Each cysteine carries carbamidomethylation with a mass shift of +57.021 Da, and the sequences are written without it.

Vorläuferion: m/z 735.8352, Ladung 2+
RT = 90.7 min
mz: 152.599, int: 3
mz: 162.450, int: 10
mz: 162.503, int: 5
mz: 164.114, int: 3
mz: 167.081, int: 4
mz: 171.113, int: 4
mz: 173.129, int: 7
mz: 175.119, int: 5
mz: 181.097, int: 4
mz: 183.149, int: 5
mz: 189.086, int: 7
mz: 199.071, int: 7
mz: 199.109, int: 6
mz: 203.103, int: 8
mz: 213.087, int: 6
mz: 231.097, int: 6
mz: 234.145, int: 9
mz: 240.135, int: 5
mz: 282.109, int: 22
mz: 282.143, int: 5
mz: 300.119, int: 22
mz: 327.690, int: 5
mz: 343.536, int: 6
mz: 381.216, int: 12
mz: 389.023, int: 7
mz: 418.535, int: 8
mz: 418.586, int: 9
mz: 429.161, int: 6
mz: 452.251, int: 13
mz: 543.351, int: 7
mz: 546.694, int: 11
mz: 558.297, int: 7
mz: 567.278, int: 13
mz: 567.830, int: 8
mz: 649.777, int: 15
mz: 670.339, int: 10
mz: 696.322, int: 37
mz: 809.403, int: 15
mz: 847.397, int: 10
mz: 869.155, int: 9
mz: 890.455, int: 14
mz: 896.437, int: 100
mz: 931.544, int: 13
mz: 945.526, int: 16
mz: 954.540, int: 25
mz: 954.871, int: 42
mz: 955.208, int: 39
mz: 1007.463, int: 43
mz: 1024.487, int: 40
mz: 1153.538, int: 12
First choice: DTTEQSLEDAFSK
Assignment confidence: 99%
Alternative assignments: none close
Calculated mass: 1469.6522 Da
Precursor error: +2.5 ppm
Intensity explained: 50%
Order not shown by the fragments: D1-T3, S12-K13
Fragment annotation: y8 896.437, y9-NH3 1007.463, y9 1024.487, y6 696.322, b3-H2O 300.119, y7 809.403, y5 567.278, y4 452.251, y3 381.216, y10 1153.538, y2 234.145, internal TT 203.103, b2-H2O 199.071, a2 189.086, b4-H2O 429.161, internal TE 231.097, internal TE-H2O 213.087

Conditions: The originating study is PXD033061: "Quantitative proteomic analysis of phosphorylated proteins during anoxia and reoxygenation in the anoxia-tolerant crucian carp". The origin of the sample is Carassius carassius. Sample conditions: material: brain; extract: phosphopeptides (TiO2 enrichment). Proteins were subjected to digestion with trypsin. The instrument in this experiment was Q Exactive.